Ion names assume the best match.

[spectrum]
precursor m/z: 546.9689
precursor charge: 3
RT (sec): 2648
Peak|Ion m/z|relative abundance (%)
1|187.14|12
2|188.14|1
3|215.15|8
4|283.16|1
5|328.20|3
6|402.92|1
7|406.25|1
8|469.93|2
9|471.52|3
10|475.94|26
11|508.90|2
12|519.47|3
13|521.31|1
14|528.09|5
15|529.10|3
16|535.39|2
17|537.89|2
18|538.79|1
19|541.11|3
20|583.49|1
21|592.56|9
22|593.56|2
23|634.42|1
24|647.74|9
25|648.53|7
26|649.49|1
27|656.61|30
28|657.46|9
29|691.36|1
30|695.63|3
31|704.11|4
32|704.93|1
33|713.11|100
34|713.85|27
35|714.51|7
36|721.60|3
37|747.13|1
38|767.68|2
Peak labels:
- 471.52: y8++
- 528.09: y9++ +L
- 592.56: y10++ +E
- 656.61: y11++ +Q
- 713.11: y12++ +I
- 475.94: y12+++
- 215.15: b2+ +DV
- 328.20: b3+ +I
- 187.14: a2+
- 647.74: y11-H2O++ or y11-NH3++
- 541.11: parent-H2O+++
Peptide: DVIQELHLGLDKMK (very strong, 99%)
Modified residues: none | Chemical formula: C72H123N19O22S | Monoisotopic mass: 1637.8811 Da | Intensity explained: 69% | Order taken from the database: D1-V2, H7-K14

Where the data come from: Experimental condition: run type: standard; material: synthetic tryptic peptide pool. Mass spectrometer Orbitrap Fusion ETD, fragmentation CID. MS2 resolution: low (0.5 m/z tolerance). The peptides are synthetic standards.